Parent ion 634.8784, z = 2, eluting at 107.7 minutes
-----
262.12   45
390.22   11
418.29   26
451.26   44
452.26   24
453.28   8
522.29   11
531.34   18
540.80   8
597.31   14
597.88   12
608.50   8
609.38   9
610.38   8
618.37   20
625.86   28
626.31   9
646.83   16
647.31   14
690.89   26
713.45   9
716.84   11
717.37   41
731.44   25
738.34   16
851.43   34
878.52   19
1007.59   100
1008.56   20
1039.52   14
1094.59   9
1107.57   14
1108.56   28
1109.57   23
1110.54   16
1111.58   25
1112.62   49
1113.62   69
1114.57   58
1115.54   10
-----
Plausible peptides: {"(tmtpro)-LLSIFESR": 0.99}
Elemental formula: C52[13C]7H98N12[15N]2O16
Monoisotopic mass: 1267.7461 Da
Precursor error: -3.0 ppm
Explained intensity: 40%
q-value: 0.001
Species: Homo sapiens
Precursor neutral mass: 1267.742 Da
Stretches of unproven order: none
Fragment matches: y2 +SR at 262.12, y6 at 738.34, y7 +L at 851.43, b1 +(tmtpro)-L at 418.29, b2 +L at 531.34, b3 +S at 618.37, b4 +I at 731.44, b5 +F at 878.52, b6 +E at 1007.59, b7 +S at 1094.59, b4-H2O at 713.45, a1 at 390.22, p-H2O²⁺ at 625.86, b6 13C at 1008.56

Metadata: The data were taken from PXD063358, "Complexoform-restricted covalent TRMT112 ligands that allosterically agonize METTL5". Sample origin: Homo sapiens. Conditions of this sample: strain: Ramos; material: cells; extract: streptavidin enrichment of probe-labelled proteins (protein-directed ABPP); method: TMT multiplex, MS3, Orbitrap; multiplexed conditions: DMSO or competitors FWG-1A, FWG-1B, FWG-2A, FWG-2B (50 µM, 3 h) followed by alkyne probes FWG-3A, FWG-3B, FWG-4A, FWG-4B (10 µM, 1 h); fraction: 10. The peptides result from digestion with trypsin. Ion dissociation was performed by CID. MS2 resolution: low (0.5 m/z tolerance).